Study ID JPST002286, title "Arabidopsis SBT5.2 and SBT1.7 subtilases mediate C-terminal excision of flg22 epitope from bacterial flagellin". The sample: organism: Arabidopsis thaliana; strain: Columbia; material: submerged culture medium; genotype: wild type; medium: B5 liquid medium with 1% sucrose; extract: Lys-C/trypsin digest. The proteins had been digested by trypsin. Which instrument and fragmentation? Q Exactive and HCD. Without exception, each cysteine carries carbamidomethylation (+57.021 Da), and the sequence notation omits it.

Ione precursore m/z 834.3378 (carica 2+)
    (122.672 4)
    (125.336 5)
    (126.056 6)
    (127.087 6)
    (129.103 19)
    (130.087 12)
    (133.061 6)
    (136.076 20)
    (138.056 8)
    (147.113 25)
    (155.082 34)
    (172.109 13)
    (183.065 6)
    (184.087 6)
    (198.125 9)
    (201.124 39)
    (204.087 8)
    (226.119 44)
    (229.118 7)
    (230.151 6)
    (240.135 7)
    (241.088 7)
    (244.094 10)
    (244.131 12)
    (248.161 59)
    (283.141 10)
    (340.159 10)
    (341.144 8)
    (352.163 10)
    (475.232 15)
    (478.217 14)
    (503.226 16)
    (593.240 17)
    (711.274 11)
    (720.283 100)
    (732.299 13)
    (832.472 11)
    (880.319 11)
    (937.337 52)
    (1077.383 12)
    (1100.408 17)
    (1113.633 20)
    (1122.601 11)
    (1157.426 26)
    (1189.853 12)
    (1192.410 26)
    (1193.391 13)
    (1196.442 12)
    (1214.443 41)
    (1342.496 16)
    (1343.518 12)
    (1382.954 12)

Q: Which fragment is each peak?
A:
y1 +K: 147.113
y2 +T: 248.161
y4 +DD: 478.217
y5 +D: 593.240
y8 +GDD: 880.319
y9 +G: 937.337
y10 +Y: 1100.408
y11 +G: 1157.426
y12 +G: 1214.443
y14 +GA: 1342.496
y15(2+) +P: 720.283
b2 +DL: 229.118
y1-H2O: 129.103
y1-NH3: 130.087
y2-H2O: 230.151
y12-H2O: 1196.442
y15-H2O(2+): 711.274
a2: 201.124
internal-PG-CO: 127.087
internal-PG: 155.082
internal-PGA: 226.119
internal-PGAG: 283.141
internal-PGAGGY: 503.226
immonium Y: 136.076

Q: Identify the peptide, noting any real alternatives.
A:
  DLPGAGGYGGDDDDDTK (confidence 99%)

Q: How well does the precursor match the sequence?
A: The m/z calculates to 834.3370, so the error is +1.0 ppm.

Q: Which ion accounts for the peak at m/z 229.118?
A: m/z: 229.118 | Ion: b2 | Description: the first 2 residues (DL), charge 1+

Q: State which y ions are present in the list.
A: y1, y2, y4, y5, y8, y9, y10, y11, y12, y14 and y15.

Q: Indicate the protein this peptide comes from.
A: Peroxidase 7 (PER7, Q9SY33, Arabidopsis thaliana), residues 26 to 42 (not unique: other genes encoding it, 3).